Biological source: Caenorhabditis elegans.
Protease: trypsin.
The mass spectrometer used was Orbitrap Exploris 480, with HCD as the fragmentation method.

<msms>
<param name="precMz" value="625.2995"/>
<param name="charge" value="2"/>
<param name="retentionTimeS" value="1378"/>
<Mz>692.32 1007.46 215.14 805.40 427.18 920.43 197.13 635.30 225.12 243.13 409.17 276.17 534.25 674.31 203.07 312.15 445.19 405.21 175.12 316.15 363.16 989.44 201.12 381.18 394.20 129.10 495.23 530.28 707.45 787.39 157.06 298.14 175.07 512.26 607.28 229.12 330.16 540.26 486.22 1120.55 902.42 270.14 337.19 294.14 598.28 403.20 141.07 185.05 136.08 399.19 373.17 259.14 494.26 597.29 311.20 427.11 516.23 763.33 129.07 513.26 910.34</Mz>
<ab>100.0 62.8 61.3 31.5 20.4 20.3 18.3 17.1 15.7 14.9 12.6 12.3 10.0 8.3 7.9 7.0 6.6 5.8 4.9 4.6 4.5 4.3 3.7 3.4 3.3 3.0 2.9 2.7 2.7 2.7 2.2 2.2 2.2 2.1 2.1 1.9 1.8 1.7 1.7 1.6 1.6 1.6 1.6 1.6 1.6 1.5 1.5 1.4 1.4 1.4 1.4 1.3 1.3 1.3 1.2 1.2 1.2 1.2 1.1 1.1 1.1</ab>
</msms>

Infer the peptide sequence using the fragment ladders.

For the precursor at m/z 625.2995 in charge state 2+, the neutral mass is 1248.584 Da.

Take water plus a proton (19.018) as the start and read the y series from the C-terminus:
y1 175.12: +156.10 = R
y2 276.17: +101.05 = T
y3 405.21: +129.04 = E
y4 534.25: +129.04 = E
y5 635.30: +101.05 = T
y6 692.32: +57.02 = G
y7 805.40: +113.08 = L/I
y8 920.43: +115.03 = D
y9 1007.46: +87.03 = S
y10 1120.55: +113.09 = L/I
Difference between MH+ and the last y ion: 129.04 = E

With a proton (1.007) as the starting point, the b ladder from the N-terminus reads:
b2 243.13: +242.12 = possibly E + L/I, or K + N
b3 330.16: +87.03 = S
b4 445.19: +115.03 = D

matched_peptide = ELSDLGTEETR; calculated_mass = 1248.583 Da. Caveat: nothing in these steps tells L from I.

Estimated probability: 99%
Identified fragments:
175.07 → int. SD-CO
175.12 → y1
185.05 → int. SD-H2O
201.12 → int. LS
203.07 → int. SD
215.14 → a2
225.12 → b2-H2O
229.12 → int. DL
243.13 → b2
259.14 → y2-NH3
276.17 → y2
298.14 → int. LSD-H2O
312.15 → b3-H2O
316.15 → int. LSD
330.16 → b3
373.17 → int. SDLG
394.20 → y7-H2O++
403.20 → y7++
405.21 → y3
427.18 → b4-H2O
445.19 → b4
495.23 → y9-H2O++
534.25 → y4
540.26 → b5-H2O
597.29 → b6-H2O
635.30 → y5
674.31 → y6-H2O
692.32 → y6
787.39 → y7-H2O
805.40 → y7
902.42 → y8-H2O
920.43 → y8
989.44 → y9-H2O
1007.46 → y9
1120.55 → y10